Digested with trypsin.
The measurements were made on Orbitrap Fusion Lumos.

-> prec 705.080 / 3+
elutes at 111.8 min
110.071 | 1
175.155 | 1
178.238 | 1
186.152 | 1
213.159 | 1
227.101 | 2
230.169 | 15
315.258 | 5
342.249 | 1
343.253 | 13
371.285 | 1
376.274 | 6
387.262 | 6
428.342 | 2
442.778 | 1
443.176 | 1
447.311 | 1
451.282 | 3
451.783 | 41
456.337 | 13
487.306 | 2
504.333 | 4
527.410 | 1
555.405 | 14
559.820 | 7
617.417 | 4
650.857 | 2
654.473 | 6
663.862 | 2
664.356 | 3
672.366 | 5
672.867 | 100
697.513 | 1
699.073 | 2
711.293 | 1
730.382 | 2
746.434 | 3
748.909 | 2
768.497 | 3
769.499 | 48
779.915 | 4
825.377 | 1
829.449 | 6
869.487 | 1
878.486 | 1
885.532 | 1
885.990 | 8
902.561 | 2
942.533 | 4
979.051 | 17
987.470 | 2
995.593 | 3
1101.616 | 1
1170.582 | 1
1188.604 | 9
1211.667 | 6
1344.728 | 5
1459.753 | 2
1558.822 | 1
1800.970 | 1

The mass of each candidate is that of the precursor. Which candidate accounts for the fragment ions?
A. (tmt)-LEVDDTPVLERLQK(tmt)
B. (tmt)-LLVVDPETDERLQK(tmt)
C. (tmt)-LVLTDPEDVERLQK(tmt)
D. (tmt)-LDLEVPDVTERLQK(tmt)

Answer: B

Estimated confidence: 99%
Fragment matches: 672.867 -> y9^2; 769.499 -> b5; 451.783 -> y5^2; 230.169 -> cleaved tag; 555.405 -> b3; 343.253 -> b1; 456.337 -> b2; 885.990 -> y13^2; 559.820 -> y7^2; 829.449 -> y12^2; 376.274 -> y1; 1211.667 -> b9; 387.262 -> y4^2; 654.473 -> b4; 1344.728 -> y9; 315.258 -> a1; 617.417 -> y3; 779.915 -> y11^2; 504.333 -> y2; 664.356 -> y9-NH3^2; 995.593 -> b7; 699.073 -> prec-H2O^3; 663.862 -> y9-H2O^2; 730.382 -> y10^2; 227.101 -> int(PE); 1459.753 -> y10; 428.342 -> a2; 487.306 -> y2-NH3; 748.909 -> b11^2; 902.561 -> y5; 442.778 -> y5-H2O^2; 1558.822 -> y11; 1101.616 -> y7-NH3; 869.487 -> b13^2; 443.176 -> int(DPET); 213.159 -> int(LV); 885.532 -> y5-NH3; 527.410 -> a3